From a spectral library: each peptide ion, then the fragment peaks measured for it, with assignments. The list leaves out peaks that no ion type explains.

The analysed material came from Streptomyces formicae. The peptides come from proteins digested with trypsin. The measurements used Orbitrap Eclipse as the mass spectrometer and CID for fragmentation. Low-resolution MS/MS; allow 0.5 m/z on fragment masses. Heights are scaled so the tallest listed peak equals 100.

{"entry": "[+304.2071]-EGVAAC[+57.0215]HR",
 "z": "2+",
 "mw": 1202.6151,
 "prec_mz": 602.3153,
 "Mz": [175.11, 312.19, 434.25, 472.26, 491.29, 543.28, 562.41, 572.37, 590.36, 593.31, 614.27, 661.31, 732.43, 770.36, 771.27, 892.43, 1029.52, 1030.48],
 "intensity": [14, 8, 45, 7, 9, 14, 10, 100, 31, 76, 23, 15, 16, 79, 6, 27, 79, 9],
 "annotation": ["y1", "y2", "b1", "y3", "b2", "y4", "a3", "b3-H2O", "b3", "precursor-H2O++", "y5", "b4", "b5", "y7", "y7 13C", "b6", "b7", "b7 13C"]}
Match confidence: 99%

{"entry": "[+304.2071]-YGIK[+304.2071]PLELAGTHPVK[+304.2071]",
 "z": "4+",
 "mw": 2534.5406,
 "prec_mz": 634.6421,
 "Mz": [324.24, 451.36, 536.00, 550.39, 563.77, 647.48, 648.51, 705.40, 733.44, 762.06, 797.45, 826.03, 867.57, 876.50, 945.05],
 "intensity": [13, 29, 50, 12, 10, 100, 16, 17, 7, 12, 15, 10, 30, 41, 10],
 "annotation": ["y3++", "y1", "b4++", "y2", "y8++", "y3", "y3 13C", "b7++", "y11++", "b8++", "b9++", "b10++", "y5-H2O or b11-H2O++", "b11++", "b12++"]}
Match confidence: 99%

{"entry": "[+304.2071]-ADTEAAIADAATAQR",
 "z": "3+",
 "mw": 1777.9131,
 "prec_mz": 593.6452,
 "Mz": [175.09, 303.18, 374.19, 375.11, 396.64, 432.22, 458.72, 475.23, 476.22, 488.79, 524.26, 528.24, 546.29, 547.27, 581.74, 599.30, 617.41, 652.78, 703.43, 714.32, 721.33, 729.90, 732.32, 733.32, 738.92, 785.37, 792.42, 803.35, 804.30, 863.39, 864.38, 898.45, 916.50, 976.51],
 "intensity": [4, 15, 32, 3, 19, 40, 4, 49, 6, 100, 71, 6, 29, 6, 15, 4, 76, 60, 50, 10, 4, 53, 37, 9, 7, 9, 5, 37, 12, 38, 7, 2, 5, 2],
 "annotation": ["y1", "y2", "y3", "y3 13C", "b5++", "b6++", "y9++", "y4", "y4 13C", "b7++", "b8++", "y5-H2O", "y5", "y5 13C", "b9++", "y6-H2O", "y6 or b10++", "b11++", "b12++", "y7-H2O", "b4", "b13-H2O++", "y7", "y7 13C", "b13++", "y8-H2O", "b5", "y8", "y8 13C", "b6", "b6 13C", "y9-H2O", "y9", "b7"]}
Match confidence: 99%

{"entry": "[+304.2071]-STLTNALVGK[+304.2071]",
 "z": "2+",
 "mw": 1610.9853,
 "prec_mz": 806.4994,
 "Mz": [392.28, 451.39, 508.40, 606.45, 607.43, 707.45, 720.58, 791.54, 797.49, 892.56, 905.60, 977.64, 1005.66, 1006.66, 1104.68, 1105.73, 1119.77, 1161.69, 1220.77],
 "intensity": [10, 33, 98, 24, 47, 36, 34, 27, 36, 46, 16, 10, 69, 39, 100, 15, 12, 36, 22],
 "annotation": ["b1", "y1", "y2", "b3", "y3", "b4", "y4", "y5", "precursor-H2O++", "b6", "y6", "a7", "b7", "y7", "b8", "b8 13C", "y8", "b9", "y9"]}
Match confidence: 99%

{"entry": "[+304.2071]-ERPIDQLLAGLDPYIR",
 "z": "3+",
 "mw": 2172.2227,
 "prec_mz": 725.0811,
 "Mz": [458.32, 548.33, 549.32, 635.30, 670.86, 756.24, 813.46, 1252.65, 1258.72],
 "intensity": [19, 100, 39, 5, 5, 6, 73, 4, 6],
 "annotation": ["b5++", "y4", "y4 13C", "b8++", "b9++", "b11++", "b12++", "b8-NH3", "y11"]}
Match confidence: 99%